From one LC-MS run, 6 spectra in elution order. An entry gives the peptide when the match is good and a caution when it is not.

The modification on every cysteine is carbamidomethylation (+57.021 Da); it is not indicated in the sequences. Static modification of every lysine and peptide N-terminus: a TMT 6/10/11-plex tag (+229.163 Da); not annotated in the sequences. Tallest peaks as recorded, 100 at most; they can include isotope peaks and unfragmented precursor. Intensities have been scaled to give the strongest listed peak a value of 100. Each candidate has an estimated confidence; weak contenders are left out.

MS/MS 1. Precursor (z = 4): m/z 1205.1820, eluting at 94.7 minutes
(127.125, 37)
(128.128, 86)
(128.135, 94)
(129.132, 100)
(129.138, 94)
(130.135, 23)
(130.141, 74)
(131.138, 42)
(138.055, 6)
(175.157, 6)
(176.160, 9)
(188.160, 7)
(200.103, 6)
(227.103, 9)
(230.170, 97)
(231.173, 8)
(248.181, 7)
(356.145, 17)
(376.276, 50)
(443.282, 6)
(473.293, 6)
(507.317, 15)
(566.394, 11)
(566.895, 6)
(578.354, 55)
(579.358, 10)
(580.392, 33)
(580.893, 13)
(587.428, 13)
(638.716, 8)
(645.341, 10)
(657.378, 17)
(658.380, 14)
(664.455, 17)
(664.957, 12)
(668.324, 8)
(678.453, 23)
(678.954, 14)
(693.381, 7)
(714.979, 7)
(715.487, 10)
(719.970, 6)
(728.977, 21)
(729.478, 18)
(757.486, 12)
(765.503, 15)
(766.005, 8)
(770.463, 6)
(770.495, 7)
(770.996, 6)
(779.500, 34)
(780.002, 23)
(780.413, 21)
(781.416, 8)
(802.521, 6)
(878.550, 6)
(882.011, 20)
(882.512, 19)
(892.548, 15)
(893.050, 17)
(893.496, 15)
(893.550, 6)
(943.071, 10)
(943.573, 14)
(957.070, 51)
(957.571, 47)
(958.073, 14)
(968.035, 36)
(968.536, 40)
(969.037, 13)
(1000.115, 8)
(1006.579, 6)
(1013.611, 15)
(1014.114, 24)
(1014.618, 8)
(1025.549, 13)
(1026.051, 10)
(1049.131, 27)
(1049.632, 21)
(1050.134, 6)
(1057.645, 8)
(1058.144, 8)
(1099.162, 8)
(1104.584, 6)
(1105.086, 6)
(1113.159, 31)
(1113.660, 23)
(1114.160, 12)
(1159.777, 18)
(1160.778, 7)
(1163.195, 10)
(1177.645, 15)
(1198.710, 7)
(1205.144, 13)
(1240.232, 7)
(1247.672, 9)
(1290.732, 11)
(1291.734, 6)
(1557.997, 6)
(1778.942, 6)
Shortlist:
1) KQSKPVTTPEEIAQVATISAN(deam)GDKDIGNIISDAMK with an M+1 precursor (prob. 0.90)
Peaks accounted for:
127.125 reporter ion
128.128 reporter ion
128.135 reporter ion
129.132 reporter ion
129.138 reporter ion
130.135 reporter ion
130.141 reporter ion
131.138 reporter ion
200.103 int(AQ)
227.103 int(PE)
230.170 tag ion
231.173 tag ion isotope
356.145 int(PEE)
376.276 y1
473.293 int(DK)
507.317 y2
578.354 y3
579.358 y3 isotope
580.392 b4 2+
580.893 b4 2+ isotope
587.428 b1
645.341 int(N(deam)GDK)
668.324 int(PEEIAQ)
678.453 b6 2+
678.954 b6 2+ isotope
693.381 y4
715.487 b2
719.970 b7-H2O 2+
728.977 b7 2+
729.478 b7 2+ isotope
770.495 b8-H2O 2+
770.996 b8-H2O 2+ isotope
779.500 b8 2+
780.002 b8 2+ isotope
780.413 y5
781.416 y5 isotope
802.521 b3
882.011 y12 2+
882.512 y12 2+ isotope
892.548 b10 2+
893.050 b10 2+ isotope
893.496 y6
893.550 b10 2+ 2nd isotope
957.070 b11 2+
957.571 b11 2+ isotope
958.073 b11 2+ 2nd isotope
968.035 y14 2+
968.536 y14 2+ isotope
969.037 y14 2+ 2nd isotope
1006.579 y7
1013.611 b12 2+
1014.114 b12 2+ isotope
1014.618 b12 2+ 2nd isotope
1025.549 y15 2+
1026.051 y15 2+ isotope
1049.131 b13 2+
1049.632 b13 2+ isotope
1050.134 b13 2+ 2nd isotope
1104.584 y17 2+
1105.086 y17 2+ isotope
1113.159 b14 2+
1113.660 b14 2+ isotope
1114.160 b14 2+ 2nd isotope
1159.777 b4
1160.778 b4 isotope
1177.645 y9
1240.232 b17-NH3 2+
1290.732 y10
1291.734 y10 isotope
1557.997 b8

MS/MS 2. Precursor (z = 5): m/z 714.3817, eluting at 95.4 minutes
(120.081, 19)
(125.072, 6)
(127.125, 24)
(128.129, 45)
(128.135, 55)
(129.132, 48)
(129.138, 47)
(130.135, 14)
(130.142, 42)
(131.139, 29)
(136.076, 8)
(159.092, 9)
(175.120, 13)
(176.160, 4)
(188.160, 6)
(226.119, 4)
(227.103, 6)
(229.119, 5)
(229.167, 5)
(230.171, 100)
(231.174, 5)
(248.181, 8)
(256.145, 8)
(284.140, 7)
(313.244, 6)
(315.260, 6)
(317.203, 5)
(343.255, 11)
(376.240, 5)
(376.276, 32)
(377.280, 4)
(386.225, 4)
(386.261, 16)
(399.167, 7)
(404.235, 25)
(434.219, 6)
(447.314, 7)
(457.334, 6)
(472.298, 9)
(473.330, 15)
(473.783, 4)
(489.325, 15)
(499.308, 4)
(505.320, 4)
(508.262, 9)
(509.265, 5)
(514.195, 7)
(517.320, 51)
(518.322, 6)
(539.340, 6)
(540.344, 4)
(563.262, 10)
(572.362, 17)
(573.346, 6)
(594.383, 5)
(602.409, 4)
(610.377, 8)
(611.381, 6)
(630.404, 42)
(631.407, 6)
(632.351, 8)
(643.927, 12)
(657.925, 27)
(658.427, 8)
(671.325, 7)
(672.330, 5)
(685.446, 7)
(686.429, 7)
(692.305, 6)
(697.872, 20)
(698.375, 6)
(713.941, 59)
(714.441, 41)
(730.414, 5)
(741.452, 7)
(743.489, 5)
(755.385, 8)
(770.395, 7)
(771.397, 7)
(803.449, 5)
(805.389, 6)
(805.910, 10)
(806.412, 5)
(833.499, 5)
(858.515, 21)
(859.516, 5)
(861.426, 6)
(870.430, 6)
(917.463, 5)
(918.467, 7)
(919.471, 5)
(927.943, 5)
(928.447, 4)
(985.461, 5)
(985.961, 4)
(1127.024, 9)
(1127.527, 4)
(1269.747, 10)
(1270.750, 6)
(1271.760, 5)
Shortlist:
1) SSILLDVKPWDDETDMTKLEECVR with an M+1 precursor (prob. 0.99)
Peaks accounted for:
127.125 reporter ion
128.129 reporter ion
128.135 reporter ion
129.132 reporter ion
129.138 reporter ion
130.135 reporter ion
130.142 reporter ion
131.139 reporter ion
159.092 imm. W
175.120 y1
230.171 tag ion
231.174 tag ion isotope
317.203 b1
376.240 a2
386.225 b2-H2O
399.167 int(PWD)
404.235 b2
434.219 y3
489.325 a3
499.308 b3-H2O
514.195 int(PWDD)
517.320 b3
518.322 b3 isotope
563.262 y4
572.362 int(DVK)
602.409 a4
630.404 b4
631.407 b4 isotope
632.351 y8 2+
657.925 b8 2+
658.427 b8 2+ isotope
685.446 int(LDVK)
692.305 y5
697.872 y9 2+
698.375 y9 2+ isotope
743.489 b5
755.385 y10 2+
805.389 y6
805.910 y11 2+
806.412 y11 2+ isotope
858.515 b6
859.516 b6 isotope
861.426 y12-H2O 2+
870.430 y12 2+
927.943 y13 2+
928.447 y13 2+ isotope
985.461 y14 2+
985.961 y14 2+ isotope
1127.024 y16 2+
1127.527 y16 2+ isotope

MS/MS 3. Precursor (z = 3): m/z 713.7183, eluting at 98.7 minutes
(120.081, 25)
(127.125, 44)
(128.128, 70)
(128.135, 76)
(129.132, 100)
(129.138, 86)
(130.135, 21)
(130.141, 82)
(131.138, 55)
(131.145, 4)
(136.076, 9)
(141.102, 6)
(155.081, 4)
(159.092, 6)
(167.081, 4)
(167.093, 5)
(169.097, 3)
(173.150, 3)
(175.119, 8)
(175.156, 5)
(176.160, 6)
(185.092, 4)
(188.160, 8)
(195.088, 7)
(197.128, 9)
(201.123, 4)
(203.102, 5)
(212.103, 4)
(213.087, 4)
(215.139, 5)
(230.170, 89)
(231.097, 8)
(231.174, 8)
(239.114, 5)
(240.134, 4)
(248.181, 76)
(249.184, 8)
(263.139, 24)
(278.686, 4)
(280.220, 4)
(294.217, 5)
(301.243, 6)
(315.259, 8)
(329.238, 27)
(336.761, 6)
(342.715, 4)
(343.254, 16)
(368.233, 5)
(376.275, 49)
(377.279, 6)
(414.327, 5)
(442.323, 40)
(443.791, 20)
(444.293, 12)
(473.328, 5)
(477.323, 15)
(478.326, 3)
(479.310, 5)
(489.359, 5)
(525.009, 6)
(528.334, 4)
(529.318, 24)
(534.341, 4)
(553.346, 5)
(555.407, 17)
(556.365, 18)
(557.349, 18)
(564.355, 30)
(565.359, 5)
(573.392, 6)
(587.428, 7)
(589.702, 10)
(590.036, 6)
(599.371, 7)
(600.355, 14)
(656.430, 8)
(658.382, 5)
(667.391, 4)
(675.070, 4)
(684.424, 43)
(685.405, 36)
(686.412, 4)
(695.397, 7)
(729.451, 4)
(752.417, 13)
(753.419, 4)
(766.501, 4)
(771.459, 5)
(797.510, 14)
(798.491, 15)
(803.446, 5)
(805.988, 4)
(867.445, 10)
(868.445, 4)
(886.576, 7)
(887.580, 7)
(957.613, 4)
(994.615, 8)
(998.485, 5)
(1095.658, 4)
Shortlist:
1) VIN(deam)QILTEMDGMSTK (prob. 0.45)
2) VINQ(deam)ILTEMDGMSTK (prob. 0.20)
3) VINQILTEMDGMSTK with an M+1 precursor (prob. 0.10)
4) none of these (prob. 0.25)
Peaks accounted for, taking the likeliest candidate:
127.125 reporter ion
128.128 reporter ion
128.135 reporter ion
129.132 reporter ion
129.138 reporter ion
130.135 reporter ion
130.141 reporter ion
131.138 reporter ion
131.145 reporter ion
230.170 tag ion
231.174 tag ion isotope
301.243 a1
329.238 b1
376.275 y1
377.279 y1 isotope
414.327 a2
442.323 b2
477.323 y2
478.326 y2 isotope
557.349 b3
564.355 y3
565.359 y3 isotope
667.391 b4-H2O
685.405 b4
686.412 b4 isotope
695.397 y4
752.417 y5
753.419 y5 isotope
798.491 b5
867.445 y6
868.445 y6 isotope
994.615 b7-H2O
998.485 y7

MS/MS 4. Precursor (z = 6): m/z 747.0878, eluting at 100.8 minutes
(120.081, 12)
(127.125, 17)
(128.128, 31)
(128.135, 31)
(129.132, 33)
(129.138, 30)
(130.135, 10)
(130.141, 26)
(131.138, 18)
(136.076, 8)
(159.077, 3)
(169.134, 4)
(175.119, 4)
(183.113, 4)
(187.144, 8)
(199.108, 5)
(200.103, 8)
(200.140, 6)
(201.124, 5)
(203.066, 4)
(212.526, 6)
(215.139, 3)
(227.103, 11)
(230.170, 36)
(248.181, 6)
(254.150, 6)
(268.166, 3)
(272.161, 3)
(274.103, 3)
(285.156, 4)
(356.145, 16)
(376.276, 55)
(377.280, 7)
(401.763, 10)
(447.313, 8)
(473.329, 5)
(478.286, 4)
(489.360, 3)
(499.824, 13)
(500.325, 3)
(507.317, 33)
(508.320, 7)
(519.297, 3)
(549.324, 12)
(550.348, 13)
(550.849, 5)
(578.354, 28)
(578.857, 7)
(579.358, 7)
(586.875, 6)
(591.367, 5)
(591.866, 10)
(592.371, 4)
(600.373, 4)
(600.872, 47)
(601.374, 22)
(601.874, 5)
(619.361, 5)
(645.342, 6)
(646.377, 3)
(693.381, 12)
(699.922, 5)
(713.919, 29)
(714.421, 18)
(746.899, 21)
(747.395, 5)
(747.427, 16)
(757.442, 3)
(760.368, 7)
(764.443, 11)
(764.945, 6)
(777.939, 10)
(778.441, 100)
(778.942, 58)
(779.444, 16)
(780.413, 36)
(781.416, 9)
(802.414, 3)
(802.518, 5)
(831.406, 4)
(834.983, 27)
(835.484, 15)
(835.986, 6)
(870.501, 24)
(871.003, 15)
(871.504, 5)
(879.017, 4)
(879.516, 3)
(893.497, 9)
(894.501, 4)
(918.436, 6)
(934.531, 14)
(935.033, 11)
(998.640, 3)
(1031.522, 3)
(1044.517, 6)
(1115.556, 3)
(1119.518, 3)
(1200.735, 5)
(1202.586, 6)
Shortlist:
1) QSKPVTTP(ox)EEIAQVATISANGDKDIGNIISDAMK with an M+3 precursor (prob. 0.90)
Peaks accounted for:
127.125 reporter ion
128.128 reporter ion
128.135 reporter ion
129.132 reporter ion
129.138 reporter ion
130.135 reporter ion
130.141 reporter ion
131.138 reporter ion
230.170 tag ion
254.150 int(VAT-H2O)
272.161 int(VAT)
274.103 int(SDA)
285.156 int(IGN)
376.276 y1
377.280 y1 isotope
401.763 b3 2+
499.824 b5 2+
500.325 b5 2+ isotope
507.317 y2
508.320 y2 isotope
550.348 b6 2+
550.849 b6 2+ isotope
578.354 y3
579.358 y3 isotope
591.866 b7-H2O 2+
592.371 b7-H2O 2+ isotope
600.872 b7 2+
601.374 b7 2+ isotope
601.874 b7 2+ 2nd isotope
645.342 int(GDKD)
693.381 y4
780.413 y5
781.416 y5 isotope
802.518 b3
893.497 y6
894.501 y6 isotope
998.640 b5
1200.735 b7

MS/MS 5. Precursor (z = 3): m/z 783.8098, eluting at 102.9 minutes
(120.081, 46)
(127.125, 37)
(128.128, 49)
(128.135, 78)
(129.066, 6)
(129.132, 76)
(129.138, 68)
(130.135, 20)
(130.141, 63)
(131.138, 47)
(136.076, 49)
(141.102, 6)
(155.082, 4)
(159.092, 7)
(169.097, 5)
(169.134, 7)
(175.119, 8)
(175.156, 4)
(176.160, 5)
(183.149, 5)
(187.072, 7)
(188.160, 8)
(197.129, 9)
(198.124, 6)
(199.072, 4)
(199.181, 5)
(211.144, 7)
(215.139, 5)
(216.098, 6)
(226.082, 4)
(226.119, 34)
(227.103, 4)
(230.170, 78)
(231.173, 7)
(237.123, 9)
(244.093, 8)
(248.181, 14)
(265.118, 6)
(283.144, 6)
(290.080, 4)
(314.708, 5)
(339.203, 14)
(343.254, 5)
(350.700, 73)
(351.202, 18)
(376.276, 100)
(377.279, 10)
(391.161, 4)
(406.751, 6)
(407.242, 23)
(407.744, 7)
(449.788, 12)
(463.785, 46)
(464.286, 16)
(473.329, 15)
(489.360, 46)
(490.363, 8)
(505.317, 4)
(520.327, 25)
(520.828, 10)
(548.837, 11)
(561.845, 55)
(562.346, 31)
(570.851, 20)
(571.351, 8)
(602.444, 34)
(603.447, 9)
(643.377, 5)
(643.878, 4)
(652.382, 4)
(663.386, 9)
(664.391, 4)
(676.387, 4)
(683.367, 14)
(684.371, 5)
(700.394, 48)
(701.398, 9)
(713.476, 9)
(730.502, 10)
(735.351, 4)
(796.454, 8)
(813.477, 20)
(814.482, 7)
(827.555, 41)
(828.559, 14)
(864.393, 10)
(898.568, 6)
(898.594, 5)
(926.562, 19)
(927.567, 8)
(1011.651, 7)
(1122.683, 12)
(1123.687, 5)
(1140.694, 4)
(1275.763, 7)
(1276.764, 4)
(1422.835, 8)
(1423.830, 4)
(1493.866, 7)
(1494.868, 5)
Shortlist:
1) RAGADIIITYFAPQLLK with an M+1 precursor (prob. 0.99)
Peaks accounted for:
120.081 imm. F
127.125 reporter ion
128.128 reporter ion
128.135 reporter ion
129.066 int(AG)
129.132 reporter ion
129.138 reporter ion
130.135 reporter ion
130.141 reporter ion
131.138 reporter ion
136.076 imm. Y
141.102 int(AP-CO)
169.097 int(AP)
187.072 int(AD)
197.129 int(IT-H2O)
198.124 int(PQ-CO)
215.139 int(IT)
226.119 int(PQ)
230.170 tag ion
231.173 tag ion isotope
237.123 int(TY-CO)
244.093 int(GAD)
265.118 int(TY)
339.203 int(PQL)
350.700 b5 2+
351.202 b5 2+ isotope
376.276 y1
377.279 y1 isotope
407.242 b6 2+
407.744 b6 2+ isotope
463.785 b7 2+
464.286 b7 2+ isotope
489.360 y2
490.363 y2 isotope
520.327 b8 2+
520.828 b8 2+ isotope
561.845 b9-H2O 2+
562.346 b9-H2O 2+ isotope
570.851 b9 2+
571.351 b9 2+ isotope
602.444 y3
603.447 y3 isotope
643.377 b10-H2O 2+
643.878 b10-H2O 2+ isotope
652.382 b10 2+
683.367 b5-NH3
684.371 b5-NH3 isotope
700.394 b5
701.398 b5 isotope
713.476 y4-NH3
730.502 y4
796.454 b6-NH3
813.477 b6
814.482 b6 isotope
827.555 y5
828.559 y5 isotope
898.568 a7
898.594 y6
926.562 b7
927.567 b7 isotope
1122.683 b9-H2O
1123.687 b9-H2O isotope
1140.694 b9

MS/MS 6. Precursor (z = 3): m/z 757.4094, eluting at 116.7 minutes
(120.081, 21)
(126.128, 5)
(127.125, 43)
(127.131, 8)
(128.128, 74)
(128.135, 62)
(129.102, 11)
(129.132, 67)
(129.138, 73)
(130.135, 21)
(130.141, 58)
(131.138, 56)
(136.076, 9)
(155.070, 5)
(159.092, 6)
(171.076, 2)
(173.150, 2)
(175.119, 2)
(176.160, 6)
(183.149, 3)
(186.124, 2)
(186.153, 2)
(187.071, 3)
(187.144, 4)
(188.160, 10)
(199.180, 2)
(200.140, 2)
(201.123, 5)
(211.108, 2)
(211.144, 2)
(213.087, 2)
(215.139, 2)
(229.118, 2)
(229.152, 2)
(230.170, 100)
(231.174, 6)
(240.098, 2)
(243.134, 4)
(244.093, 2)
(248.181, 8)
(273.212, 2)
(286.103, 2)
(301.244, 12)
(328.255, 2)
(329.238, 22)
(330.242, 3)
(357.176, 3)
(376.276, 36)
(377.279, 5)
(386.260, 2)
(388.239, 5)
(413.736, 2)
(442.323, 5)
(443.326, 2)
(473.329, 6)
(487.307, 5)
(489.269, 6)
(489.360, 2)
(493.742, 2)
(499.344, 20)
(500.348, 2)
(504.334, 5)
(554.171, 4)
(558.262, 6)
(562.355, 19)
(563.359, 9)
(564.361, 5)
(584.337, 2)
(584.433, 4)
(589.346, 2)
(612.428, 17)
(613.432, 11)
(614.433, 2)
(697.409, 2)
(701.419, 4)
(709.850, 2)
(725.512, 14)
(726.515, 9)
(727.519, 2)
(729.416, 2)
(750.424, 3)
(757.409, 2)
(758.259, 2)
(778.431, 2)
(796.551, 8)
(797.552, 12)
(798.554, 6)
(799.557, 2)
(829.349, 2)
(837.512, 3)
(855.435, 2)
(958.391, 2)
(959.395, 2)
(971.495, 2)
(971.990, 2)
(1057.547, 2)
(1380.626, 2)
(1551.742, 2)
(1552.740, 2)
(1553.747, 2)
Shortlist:
1) VLGILAMIDEGETDWK and a sodium ion in place of a proton (+21.982 Da), position not fixed by the fragments (prob. 0.90)
Peaks accounted for:
126.128 reporter ion
127.125 reporter ion
127.131 reporter ion
128.128 reporter ion
128.135 reporter ion
129.132 reporter ion
129.138 reporter ion
130.135 reporter ion
130.141 reporter ion
131.138 reporter ion
159.092 imm. W
230.170 tag ion
231.174 tag ion isotope
301.244 a1
329.238 b1
330.242 b1 isotope
376.276 y1
377.279 y1 isotope
442.323 b2
443.326 b2 isotope
493.742 y6 2+
499.344 b3
500.348 b3 isotope
558.262 y7 2+
562.355 y2
563.359 y2 isotope
564.361 y2 2nd isotope
584.433 a4
612.428 b4
613.432 b4 isotope
614.433 b4 2nd isotope
725.512 b5
726.515 b5 isotope
727.519 b5 2nd isotope
757.409 prec 3+
778.431 y4
796.551 b6
971.495 y15 2+
971.990 y15 2+ isotope

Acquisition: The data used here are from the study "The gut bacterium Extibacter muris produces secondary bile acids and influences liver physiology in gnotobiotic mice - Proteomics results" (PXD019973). Sample source (organism): Mus musculus. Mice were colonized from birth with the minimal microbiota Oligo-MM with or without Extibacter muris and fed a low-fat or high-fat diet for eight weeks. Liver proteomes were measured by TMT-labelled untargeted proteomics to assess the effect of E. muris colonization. Sample details: material: liver. The digesting enzyme was trypsin. Acquired on Q Exactive HF.